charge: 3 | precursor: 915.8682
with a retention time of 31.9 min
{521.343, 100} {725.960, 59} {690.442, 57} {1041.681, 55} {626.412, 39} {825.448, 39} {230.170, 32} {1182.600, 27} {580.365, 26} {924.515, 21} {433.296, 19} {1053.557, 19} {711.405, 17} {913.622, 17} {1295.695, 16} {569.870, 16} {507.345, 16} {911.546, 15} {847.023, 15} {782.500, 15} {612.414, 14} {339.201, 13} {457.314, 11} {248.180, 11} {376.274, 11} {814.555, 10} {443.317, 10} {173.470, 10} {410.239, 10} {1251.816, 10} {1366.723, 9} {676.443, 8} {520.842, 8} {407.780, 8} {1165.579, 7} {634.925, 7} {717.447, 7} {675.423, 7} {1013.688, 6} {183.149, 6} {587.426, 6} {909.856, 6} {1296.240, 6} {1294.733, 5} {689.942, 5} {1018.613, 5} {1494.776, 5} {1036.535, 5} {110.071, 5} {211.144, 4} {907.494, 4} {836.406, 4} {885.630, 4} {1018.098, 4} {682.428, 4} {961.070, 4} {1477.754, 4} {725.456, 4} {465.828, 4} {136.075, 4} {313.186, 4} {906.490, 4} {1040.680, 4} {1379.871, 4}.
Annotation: 376.274 = y1; 711.405 = y3; 825.448 = y4; 924.515 = y5; 1053.557 = y6; 1182.600 = y7; 1295.695 = y8; 1366.723 = y9; 1494.776 = y10; 587.426 = b1; 814.555 = b3; 407.780 = b3 2+; 913.622 = b4; 457.314 = b4 2+; 1041.681 = b5; 521.343 = b5 2+; 569.870 = b6 2+; 1251.816 = b7; 626.412 = b7 2+; 1379.871 = b8; 690.442 = b8 2+; 725.960 = b9 2+; 782.500 = b10 2+; 847.023 = b11 2+; 911.546 = b12 2+; 961.070 = b13 2+; 1018.098 = b14 2+; 907.494 = y5-NH3; 1036.535 = y6-NH3; 1165.579 = y7-NH3; 1477.754 = y10-NH3; 717.447 = b9-NH3 2+; 885.630 = a4; 1013.688 = a5; 909.856 = precursor-H2O 3+; 183.149 = internal PI-CO; 211.144 = internal PI; 313.186 = internal IQA; 339.201 = internal QPI; 410.239 = internal PIQA; 230.170 = intact tag
ID: [+229.1629]-K[+229.1629]LNVQPIQAIEEVNM[+57.0215]FK[+229.1629]
Confidence: unlikely
Runners-up: nothing close
Precursor neutral mass: 2744.583 Da

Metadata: The sample derives from Thermochaetoides thermophila. Recorded for this sample: strain: CGMCC 3.17990; material: mycelium; medium: CCM medium; time: 3 days growth; temperature: 30, 50 and 55 °C mixed in one TMT set; fraction: 16. Protein cleavage by trypsin. The mass spectrometer used was Q Exactive Plus, with HCD as the fragmentation method.